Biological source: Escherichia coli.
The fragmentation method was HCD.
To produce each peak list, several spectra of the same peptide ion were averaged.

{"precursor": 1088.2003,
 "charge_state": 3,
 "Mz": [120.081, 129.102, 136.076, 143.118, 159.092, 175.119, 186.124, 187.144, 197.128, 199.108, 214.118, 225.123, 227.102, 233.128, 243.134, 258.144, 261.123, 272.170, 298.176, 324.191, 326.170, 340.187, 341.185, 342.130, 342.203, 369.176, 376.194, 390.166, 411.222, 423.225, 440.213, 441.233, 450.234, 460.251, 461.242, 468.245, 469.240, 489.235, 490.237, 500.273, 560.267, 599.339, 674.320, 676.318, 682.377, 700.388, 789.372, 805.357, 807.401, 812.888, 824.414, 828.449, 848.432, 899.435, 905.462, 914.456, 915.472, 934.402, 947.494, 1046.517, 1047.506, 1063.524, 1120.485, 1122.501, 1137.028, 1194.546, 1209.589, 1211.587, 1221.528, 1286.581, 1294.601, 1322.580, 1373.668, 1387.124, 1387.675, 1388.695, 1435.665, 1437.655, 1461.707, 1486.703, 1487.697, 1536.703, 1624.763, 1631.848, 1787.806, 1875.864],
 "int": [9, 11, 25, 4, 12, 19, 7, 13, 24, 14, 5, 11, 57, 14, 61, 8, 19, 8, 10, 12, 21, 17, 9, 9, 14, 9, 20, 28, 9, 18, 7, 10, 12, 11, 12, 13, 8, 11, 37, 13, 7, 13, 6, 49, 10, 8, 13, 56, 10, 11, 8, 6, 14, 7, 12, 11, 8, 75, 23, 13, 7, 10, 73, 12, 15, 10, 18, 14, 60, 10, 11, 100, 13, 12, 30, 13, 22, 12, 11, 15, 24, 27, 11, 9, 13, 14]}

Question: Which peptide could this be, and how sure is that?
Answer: ELVSGLTQSATGKDPEITITTWEEWNSNR
How sure: 99%

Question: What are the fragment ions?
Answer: imm. W 159.092 | y_1 175.119 | int GK 186.124 | int PE-CO 199.108 | b_2-H2O 225.123 | int PE 227.102 | b_2 243.134 | int SGL 258.144 | b_3-H2O 324.191 | int PEI 340.187 | int KDP 341.185 | int DPE 342.130 | b_3 342.203 | y_3 376.194 | b_4-H2O 411.222 | int PEIT 441.233 | b_5-H2O 468.245 | b_5-H2O isotope 469.240 | y_4 490.237 | b_6 599.339 | y_5 676.318 | b_7-H2O 682.377 | b_7 700.388 | y_6 805.357 | b_16++ 807.401 | b_8 828.449 | b_18-H2O++ 905.462 | b_18++ 914.456 | b_9 915.472 | y_7 934.402 | y_8 1120.485 | y_9 1221.528 | y_10 1322.580 | y_11 1435.665 | b_27++ 1487.697 | y_12 1536.703 | y_15 1875.864